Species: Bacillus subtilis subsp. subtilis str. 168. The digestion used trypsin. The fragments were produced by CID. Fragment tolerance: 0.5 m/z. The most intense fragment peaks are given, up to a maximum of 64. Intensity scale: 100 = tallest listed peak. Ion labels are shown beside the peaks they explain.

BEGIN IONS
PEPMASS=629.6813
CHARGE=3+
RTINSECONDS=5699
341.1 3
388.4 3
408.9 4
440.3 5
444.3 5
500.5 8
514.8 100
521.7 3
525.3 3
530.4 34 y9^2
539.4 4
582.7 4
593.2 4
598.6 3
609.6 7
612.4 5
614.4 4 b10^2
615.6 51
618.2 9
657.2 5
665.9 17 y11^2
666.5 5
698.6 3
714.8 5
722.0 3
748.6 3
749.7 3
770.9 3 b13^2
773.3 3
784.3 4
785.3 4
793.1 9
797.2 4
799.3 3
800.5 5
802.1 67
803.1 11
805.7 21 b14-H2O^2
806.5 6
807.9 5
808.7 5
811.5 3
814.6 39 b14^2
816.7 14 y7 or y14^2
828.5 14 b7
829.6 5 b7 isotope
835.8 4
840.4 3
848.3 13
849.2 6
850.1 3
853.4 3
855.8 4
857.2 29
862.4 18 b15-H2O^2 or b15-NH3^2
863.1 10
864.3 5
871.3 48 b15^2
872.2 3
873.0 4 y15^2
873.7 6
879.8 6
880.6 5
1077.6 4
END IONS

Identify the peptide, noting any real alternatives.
{"(carb)-VLSVDRDNERISLSIK": "strong, 90%"}